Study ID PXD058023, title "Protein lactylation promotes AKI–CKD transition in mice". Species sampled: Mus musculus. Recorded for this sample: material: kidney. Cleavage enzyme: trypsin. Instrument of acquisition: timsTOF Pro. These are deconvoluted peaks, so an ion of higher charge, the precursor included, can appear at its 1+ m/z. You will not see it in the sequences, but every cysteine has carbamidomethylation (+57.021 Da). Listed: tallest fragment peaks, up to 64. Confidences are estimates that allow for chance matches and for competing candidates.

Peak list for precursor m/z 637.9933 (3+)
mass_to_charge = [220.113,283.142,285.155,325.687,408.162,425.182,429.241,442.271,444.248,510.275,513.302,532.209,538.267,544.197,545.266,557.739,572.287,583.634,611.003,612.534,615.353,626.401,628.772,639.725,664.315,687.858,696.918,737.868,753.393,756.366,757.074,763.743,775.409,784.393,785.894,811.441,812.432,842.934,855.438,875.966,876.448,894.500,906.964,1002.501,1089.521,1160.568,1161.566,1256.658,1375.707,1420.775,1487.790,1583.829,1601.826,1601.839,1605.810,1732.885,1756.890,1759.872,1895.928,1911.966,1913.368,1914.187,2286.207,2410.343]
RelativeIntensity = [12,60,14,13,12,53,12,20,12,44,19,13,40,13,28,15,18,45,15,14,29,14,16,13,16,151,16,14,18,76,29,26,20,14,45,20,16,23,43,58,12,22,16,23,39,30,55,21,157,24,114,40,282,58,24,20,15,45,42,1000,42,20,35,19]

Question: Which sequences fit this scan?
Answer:
- YFNIK[hydroxyisobutyryl]ASFVDEHTVR [90%]

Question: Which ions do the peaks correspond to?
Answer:
m/z 1911.966: parent
m/z 1601.826: y(13)
m/z 687.858: y(11)++
m/z 1487.790: y(12)
m/z 756.366: y(6)
m/z 283.142: a(2)
m/z 425.182: b(3)
m/z 583.634: y(14)+++
m/z 510.275: a(4)
m/z 855.438: y(7)
m/z 1583.829: y(13)-H2O
m/z 538.267: b(4)
m/z 1089.521: y(9)
m/z 1160.568: y(10)
m/z 545.266: y(9)++
m/z 1002.501: y(8)
m/z 513.302: int(NIK[hydroxyisobutyryl]A)
m/z 408.162: b(3)-NH3